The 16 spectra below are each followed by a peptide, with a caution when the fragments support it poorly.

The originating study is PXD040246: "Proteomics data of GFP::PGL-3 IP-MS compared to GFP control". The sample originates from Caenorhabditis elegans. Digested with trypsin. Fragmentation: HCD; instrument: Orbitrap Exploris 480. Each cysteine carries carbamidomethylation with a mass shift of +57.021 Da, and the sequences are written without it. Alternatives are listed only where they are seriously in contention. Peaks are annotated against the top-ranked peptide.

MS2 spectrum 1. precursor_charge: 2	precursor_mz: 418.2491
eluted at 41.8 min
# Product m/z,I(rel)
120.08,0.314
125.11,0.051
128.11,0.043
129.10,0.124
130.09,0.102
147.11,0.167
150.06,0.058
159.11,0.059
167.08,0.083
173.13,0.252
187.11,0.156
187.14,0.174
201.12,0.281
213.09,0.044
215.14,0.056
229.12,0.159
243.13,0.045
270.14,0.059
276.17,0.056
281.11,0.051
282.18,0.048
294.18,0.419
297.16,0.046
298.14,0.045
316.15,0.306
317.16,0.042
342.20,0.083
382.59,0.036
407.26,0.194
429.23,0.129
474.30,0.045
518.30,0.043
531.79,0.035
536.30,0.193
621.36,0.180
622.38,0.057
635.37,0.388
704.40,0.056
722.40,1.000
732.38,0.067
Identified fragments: 147.11 is y1; 294.18 is y2; 407.26 is y3; 536.30 is y4; 635.37 is y5; 722.40 is y6; 201.12 is b2; 429.23 is b4; 129.10 is y1-H2O; 130.09 is y1-NH3; 276.17 is y2-H2O; 518.30 is y4-H2O; 704.40 is y6-H2O; 282.18 is b3-H2O; 173.13 is a2; 159.11 is internal SV-CO; 187.11 is internal SV; 215.14 is internal EI-CO; 229.12 is internal VE; 243.13 is internal EI; 298.14 is internal SVE-H2O; 316.15 is internal SVE; 342.20 is internal VEI; 120.08 is imm(F)
Best candidate: LSVEIFK
Probability: 0.98
Formula: C40H66N8O11 | Bond coverage: 6 of 6

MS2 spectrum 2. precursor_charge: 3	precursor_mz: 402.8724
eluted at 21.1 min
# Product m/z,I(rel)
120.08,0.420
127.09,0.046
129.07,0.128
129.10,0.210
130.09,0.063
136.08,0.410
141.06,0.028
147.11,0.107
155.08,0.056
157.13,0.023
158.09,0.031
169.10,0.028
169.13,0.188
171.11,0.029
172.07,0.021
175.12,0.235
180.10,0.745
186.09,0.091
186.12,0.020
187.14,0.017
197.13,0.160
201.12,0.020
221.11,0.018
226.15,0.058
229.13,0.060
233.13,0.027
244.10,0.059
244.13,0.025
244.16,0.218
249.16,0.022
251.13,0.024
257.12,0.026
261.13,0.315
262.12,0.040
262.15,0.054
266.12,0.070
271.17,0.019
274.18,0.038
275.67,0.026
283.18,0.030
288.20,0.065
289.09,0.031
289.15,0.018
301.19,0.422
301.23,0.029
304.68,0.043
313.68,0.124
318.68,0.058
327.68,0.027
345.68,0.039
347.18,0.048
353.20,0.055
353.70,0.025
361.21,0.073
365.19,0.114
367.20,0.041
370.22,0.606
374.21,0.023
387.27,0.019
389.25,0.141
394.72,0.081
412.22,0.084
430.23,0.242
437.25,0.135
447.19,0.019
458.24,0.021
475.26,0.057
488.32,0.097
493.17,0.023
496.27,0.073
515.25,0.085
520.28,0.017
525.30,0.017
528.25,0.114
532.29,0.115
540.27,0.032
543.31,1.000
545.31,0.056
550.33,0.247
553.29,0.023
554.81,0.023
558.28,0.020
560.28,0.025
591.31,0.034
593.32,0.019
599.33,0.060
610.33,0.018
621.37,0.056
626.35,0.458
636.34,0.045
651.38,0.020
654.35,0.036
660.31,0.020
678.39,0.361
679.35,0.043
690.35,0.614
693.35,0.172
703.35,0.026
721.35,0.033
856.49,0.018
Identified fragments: 175.12 is y1; 262.15 is y2; 361.21 is y3; 475.26 is y4; 532.29 is y5; 679.35 is y6; 266.12 is b2; 365.19 is b3; 528.25 is b4; 158.09 is y1-NH3; 229.13 is y4-H2O²⁺; 515.25 is y5-NH3; 347.18 is b3-H2O; 120.08 is imm(F); 136.08 is imm(Y)
Best candidate: HQVYFGNVSR
Probability: 0.95
Formula: C54H79N17O15 | Bond coverage: 8 of 9

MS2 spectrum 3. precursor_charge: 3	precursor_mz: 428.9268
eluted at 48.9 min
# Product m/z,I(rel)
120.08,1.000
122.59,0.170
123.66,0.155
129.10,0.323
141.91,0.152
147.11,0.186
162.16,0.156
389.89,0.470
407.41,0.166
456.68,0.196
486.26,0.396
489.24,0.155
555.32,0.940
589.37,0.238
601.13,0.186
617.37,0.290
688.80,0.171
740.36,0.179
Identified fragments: nothing assigned
Best candidate: unidentified

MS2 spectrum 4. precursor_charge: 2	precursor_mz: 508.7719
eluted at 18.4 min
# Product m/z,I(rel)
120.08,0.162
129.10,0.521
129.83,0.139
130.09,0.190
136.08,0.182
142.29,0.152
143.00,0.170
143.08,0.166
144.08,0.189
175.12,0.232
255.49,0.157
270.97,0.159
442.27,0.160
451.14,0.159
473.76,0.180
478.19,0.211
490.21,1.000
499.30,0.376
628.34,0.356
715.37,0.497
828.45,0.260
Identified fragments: 175.12 is y1; 442.27 is y4; 499.30 is y5; 628.34 is y6; 715.37 is y7; 828.45 is y8
Best candidate: STLSEGPVAR
Probability: 0.98
Formula: C42H73N13O16 | Bond coverage: 6 of 9

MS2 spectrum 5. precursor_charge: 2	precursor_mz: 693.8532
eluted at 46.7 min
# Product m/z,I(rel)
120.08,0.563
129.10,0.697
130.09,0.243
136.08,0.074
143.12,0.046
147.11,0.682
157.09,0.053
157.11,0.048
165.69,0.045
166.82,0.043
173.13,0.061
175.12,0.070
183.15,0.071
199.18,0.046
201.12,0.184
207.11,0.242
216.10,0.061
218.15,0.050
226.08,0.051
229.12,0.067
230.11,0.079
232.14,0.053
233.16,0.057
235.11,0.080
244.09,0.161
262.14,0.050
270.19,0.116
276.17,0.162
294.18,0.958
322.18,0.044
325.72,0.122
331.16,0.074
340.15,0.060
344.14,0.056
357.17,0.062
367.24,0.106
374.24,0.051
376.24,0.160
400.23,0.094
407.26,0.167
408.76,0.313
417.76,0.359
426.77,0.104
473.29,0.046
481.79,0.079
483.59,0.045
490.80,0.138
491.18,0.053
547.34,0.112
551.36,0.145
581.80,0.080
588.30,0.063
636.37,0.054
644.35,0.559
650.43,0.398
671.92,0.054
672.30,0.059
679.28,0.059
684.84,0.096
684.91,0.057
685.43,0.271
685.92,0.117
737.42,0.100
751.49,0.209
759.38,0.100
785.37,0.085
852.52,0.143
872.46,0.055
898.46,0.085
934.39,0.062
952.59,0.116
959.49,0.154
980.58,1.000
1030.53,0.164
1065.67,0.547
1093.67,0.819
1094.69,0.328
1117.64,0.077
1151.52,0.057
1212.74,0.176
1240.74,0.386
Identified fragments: 175.12 is y1; 400.23 is y3; 644.35 is y5; 759.38 is y6; 872.46 is y7; 959.49 is y8; 1030.53 is y9; 244.09 is b2; 357.17 is b3; 157.11 is y1-H2O; 226.08 is b2-H2O; 340.15 is b3-NH3; 216.10 is a2; 684.84 is prec-H2O²⁺; 120.08 is imm(F)
Best candidate: QDLASLDPFPQR
Probability: 0.98
Formula: C61H95N17O20 | Bond coverage: 8 of 11

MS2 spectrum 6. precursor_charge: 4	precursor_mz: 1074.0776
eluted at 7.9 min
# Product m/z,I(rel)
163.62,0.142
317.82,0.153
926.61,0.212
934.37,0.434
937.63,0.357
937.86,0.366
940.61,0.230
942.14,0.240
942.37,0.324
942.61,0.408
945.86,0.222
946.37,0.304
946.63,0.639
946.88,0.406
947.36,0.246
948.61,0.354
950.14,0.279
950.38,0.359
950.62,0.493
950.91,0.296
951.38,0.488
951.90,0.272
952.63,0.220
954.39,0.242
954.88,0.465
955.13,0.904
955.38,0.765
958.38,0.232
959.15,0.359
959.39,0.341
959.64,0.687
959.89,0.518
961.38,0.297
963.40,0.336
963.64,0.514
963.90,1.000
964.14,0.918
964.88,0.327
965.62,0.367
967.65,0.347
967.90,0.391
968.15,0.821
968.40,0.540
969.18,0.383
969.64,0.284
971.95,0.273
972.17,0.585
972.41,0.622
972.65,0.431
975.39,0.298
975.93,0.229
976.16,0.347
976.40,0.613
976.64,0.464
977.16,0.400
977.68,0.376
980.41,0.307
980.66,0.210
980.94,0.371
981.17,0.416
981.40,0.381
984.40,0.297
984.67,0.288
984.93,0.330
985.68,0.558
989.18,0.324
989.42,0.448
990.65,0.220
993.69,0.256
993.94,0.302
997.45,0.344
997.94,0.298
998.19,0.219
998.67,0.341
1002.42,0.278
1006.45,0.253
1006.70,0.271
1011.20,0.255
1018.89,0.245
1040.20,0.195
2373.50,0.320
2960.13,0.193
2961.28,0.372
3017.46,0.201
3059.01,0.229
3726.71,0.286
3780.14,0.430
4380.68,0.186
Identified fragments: nothing assigned
Best candidate: unidentified

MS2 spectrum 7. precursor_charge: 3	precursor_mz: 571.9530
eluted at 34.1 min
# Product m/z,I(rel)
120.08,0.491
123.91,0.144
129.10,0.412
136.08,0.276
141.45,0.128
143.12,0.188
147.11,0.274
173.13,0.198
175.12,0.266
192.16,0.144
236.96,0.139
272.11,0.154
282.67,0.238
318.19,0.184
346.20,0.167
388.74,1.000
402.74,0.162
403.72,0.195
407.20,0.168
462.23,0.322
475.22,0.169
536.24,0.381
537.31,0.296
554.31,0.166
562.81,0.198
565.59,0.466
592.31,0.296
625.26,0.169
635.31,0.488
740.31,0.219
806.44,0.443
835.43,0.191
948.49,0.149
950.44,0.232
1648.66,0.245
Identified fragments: 147.11 is y1; 407.20 is y3; 536.24 is y4; 635.31 is y5; 835.43 is y7; 950.44 is y8; 592.31 is b6; 129.10 is y1-H2O; 475.22 is b10-NH3²⁺; 143.12 is a2
Best candidate: GLGHQVATDSLVEMEK
Probability: 0.90
Formula: C72H120N20O26S | Bond coverage: 7 of 15

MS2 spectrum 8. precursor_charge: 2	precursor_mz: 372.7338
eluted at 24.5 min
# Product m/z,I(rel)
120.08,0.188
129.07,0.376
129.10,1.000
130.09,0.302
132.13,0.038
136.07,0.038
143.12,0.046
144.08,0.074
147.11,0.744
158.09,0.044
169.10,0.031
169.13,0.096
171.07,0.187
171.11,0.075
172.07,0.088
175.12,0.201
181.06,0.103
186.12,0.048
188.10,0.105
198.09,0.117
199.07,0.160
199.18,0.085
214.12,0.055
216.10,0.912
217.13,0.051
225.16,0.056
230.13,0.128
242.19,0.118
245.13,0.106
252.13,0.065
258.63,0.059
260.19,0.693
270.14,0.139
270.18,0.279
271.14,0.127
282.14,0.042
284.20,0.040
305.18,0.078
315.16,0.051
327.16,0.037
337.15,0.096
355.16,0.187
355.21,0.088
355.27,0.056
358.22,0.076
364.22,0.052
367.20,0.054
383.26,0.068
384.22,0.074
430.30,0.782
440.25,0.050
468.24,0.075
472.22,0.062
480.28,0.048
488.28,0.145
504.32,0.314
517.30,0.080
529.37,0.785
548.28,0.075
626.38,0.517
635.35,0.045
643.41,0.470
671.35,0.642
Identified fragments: 147.11 is y1; 260.19 is y2; 430.30 is y4; 529.37 is y5; 643.41 is y6; 216.10 is b2; 315.16 is b3; 129.10 is y1-H2O; 130.09 is y1-NH3; 242.19 is y2-H2O; 355.27 is y3-H2O; 626.38 is y6-NH3; 198.09 is b2-H2O; 199.07 is b2-NH3; 355.16 is b4-NH3; 468.24 is b5-NH3; 188.10 is a2; 364.22 is prec-NH3²⁺; 143.12 is internal GI-CO; 171.11 is internal GI; 186.12 is internal NV-CO; 214.12 is internal NV; 270.18 is internal VGI; 271.14 is internal NVG; 383.26 is internal VGIL; 384.22 is internal NVGI
Best candidate: TNVGILK
Probability: 0.80
Competing matches: anything else, 0.20

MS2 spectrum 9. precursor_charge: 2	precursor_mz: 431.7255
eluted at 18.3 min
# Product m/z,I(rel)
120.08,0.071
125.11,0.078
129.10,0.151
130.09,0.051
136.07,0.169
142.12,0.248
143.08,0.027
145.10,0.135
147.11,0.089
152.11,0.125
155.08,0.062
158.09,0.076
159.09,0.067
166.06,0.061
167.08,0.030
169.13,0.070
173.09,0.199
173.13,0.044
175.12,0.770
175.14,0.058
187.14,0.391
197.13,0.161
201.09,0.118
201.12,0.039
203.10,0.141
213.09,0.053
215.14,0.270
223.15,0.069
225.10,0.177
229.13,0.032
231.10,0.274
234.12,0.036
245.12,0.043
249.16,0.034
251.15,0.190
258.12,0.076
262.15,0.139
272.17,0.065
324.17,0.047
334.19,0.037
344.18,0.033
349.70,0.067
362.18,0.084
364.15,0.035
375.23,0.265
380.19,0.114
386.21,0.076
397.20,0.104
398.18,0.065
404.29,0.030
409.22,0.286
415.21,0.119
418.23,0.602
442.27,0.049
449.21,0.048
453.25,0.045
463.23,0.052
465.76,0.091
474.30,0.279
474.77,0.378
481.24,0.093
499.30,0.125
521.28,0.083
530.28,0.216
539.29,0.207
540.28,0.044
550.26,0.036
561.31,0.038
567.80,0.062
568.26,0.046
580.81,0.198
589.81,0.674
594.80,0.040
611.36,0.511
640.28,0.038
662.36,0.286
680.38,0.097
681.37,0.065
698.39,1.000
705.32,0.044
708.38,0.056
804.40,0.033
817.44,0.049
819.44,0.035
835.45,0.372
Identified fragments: 175.12 is y1; 272.17 is y2; 386.21 is y3; 499.30 is y4; 662.36 is y5; 201.09 is b2; 364.15 is b3; 158.09 is y1-NH3; 173.09 is a2; 136.07 is imm(Y)
Best candidate: AEYLNPR
Probability: 0.70
Competing matches: anything else, 0.30

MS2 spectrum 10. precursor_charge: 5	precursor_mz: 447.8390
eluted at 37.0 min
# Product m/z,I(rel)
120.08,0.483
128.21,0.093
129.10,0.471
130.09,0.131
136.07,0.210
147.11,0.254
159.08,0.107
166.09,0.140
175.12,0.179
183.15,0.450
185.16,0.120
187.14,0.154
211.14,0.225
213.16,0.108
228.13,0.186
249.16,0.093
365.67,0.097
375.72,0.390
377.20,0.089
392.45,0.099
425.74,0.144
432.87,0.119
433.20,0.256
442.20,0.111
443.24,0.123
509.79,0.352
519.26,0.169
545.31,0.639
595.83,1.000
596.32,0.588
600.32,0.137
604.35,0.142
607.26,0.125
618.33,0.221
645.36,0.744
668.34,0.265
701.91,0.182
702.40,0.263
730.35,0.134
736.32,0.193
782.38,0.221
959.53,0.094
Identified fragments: 175.12 is y1; 509.79 is y8²⁺; 545.31 is y9²⁺; 595.83 is y10²⁺; 645.36 is y11²⁺; 701.91 is y12²⁺; 607.26 is b5; 736.32 is b6; 159.08 is a2; 136.07 is imm(Y); 702.40 is y12²⁺ iso1
Best candidate: GEKYEEPIVTAWRPPGHIR
Probability: 0.90
Formula: C102H155N29O28 | Bond coverage: 8 of 18

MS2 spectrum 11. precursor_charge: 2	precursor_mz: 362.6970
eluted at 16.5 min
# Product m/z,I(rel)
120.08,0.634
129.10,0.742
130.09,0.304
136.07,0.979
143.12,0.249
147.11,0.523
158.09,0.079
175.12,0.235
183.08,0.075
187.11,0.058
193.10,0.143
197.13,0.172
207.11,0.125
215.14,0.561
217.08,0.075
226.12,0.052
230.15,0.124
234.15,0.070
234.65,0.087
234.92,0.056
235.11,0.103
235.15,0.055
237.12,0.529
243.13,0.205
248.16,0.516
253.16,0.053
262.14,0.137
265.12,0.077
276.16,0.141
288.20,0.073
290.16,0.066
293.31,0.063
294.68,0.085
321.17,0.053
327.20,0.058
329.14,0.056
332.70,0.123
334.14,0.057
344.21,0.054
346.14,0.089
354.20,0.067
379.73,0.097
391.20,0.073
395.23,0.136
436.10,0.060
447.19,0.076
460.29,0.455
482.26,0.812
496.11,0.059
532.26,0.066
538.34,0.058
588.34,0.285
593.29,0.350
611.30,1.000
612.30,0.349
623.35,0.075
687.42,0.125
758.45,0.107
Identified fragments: nothing assigned
Best candidate: no reliable match

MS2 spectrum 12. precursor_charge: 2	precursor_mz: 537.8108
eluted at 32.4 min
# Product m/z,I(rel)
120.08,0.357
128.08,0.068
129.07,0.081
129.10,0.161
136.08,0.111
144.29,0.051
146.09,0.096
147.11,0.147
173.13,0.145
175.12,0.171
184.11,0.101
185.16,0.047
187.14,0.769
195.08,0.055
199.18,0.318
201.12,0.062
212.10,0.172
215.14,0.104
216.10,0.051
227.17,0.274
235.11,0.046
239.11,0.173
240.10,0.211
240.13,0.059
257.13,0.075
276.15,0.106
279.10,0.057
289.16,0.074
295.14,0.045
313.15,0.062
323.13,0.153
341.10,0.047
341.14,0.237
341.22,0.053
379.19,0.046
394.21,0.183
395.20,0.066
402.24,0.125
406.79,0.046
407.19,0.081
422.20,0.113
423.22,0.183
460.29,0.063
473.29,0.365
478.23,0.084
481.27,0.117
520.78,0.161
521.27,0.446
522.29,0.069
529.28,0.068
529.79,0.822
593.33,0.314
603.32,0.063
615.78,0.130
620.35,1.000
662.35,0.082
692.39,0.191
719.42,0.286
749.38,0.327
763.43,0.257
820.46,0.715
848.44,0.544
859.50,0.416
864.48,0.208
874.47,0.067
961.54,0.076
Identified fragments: 175.12 is y1; 460.29 is y4; 662.35 is y6; 749.38 is y7; 848.44 is y8; 961.54 is y9; 481.27 is y9²⁺; 227.17 is b2; 199.18 is a2
Best candidate: ILVSSDLTAR
Probability: 0.90
Formula: C46H83N13O16 | Bond coverage: 6 of 9

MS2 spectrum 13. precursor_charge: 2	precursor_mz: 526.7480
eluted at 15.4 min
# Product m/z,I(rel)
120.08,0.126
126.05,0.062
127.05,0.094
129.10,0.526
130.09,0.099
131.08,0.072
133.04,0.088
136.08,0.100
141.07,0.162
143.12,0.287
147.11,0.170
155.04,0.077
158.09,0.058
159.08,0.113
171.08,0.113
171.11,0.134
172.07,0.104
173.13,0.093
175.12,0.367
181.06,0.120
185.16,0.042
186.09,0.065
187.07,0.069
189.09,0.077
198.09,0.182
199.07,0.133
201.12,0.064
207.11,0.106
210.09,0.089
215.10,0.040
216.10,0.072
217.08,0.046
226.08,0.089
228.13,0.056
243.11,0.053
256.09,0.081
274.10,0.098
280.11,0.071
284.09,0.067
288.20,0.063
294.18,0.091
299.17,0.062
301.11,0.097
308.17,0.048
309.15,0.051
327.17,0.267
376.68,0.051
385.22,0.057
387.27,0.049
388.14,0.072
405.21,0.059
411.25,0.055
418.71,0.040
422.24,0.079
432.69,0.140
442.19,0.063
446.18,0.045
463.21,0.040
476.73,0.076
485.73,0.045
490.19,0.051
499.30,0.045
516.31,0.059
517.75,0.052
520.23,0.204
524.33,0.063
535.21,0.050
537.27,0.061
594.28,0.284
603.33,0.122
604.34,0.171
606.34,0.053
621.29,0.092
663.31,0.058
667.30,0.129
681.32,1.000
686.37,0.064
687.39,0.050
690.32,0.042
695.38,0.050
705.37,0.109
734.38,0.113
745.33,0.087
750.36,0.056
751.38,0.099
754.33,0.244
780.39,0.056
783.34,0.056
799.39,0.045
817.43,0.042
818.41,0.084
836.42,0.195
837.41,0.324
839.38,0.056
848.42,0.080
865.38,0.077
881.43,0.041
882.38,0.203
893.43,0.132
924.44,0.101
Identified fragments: 175.12 is y1; 463.21 is y3; 520.23 is y4; 667.30 is y5; 754.33 is y6; 882.38 is y7; 171.11 is b2; 299.17 is b3; 158.09 is y1-NH3; 446.18 is y3-NH3; 432.69 is y7-H2O²⁺; 143.12 is a2; 120.08 is imm(F); 133.04 is imm(C(cam))
Best candidate: AVQSFGQCR
Probability: 0.85
Competing matches: anything else, 0.15
Formula: C43H69N15O14S | Bond coverage: 6 of 8

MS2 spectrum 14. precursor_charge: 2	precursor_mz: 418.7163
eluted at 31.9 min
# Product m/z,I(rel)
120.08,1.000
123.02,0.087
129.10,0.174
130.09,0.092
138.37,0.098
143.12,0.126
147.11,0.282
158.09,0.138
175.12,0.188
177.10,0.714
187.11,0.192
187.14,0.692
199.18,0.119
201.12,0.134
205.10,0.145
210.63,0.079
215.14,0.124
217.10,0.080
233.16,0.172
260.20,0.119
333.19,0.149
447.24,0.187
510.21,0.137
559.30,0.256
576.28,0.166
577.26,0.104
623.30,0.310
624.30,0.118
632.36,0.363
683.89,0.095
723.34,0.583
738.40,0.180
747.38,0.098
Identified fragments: nothing assigned
Best candidate: unknown

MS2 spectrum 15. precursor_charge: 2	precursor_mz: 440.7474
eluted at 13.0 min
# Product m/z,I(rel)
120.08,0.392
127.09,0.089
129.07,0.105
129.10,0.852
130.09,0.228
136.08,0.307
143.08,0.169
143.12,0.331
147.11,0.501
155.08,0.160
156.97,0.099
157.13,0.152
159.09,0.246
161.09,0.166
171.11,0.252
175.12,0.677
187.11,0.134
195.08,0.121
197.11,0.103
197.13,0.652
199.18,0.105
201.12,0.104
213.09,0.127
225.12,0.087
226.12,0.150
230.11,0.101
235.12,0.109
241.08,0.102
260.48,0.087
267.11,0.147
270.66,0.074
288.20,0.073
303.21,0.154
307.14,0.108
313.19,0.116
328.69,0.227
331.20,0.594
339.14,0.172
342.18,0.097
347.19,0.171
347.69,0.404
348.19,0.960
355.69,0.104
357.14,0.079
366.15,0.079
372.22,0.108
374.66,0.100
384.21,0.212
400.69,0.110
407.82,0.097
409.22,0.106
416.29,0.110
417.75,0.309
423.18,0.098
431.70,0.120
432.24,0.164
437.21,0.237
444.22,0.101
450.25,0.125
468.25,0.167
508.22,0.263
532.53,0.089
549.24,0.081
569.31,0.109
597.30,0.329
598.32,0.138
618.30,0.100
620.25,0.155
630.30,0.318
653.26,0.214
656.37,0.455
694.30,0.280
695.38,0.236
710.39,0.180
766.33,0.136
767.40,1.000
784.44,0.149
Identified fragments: 147.11 is y1; 331.20 is y3; 468.25 is y4; 597.30 is y5; 710.39 is y6; 355.69 is y6²⁺; 767.40 is y7; 384.21 is y7²⁺; 171.11 is b2; 129.10 is y1-H2O; 130.09 is y1-NH3; 313.19 is y3-H2O; 450.25 is y4-H2O; 226.12 is y4-NH3²⁺; 143.12 is a2; 437.21 is internal GIEH
Best candidate: LGIEHPSK
Probability: 0.95
Formula: C39H65N11O12 | Bond coverage: 6 of 7

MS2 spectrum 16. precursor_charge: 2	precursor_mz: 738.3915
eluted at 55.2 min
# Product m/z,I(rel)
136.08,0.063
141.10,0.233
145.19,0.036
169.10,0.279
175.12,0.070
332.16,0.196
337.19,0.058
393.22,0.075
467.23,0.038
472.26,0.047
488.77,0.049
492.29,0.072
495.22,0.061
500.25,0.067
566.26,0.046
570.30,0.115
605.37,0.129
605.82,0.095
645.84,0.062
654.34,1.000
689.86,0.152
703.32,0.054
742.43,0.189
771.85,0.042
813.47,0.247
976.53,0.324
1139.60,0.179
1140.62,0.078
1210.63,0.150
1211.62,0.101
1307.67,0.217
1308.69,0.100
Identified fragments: nothing assigned
Best candidate: unknown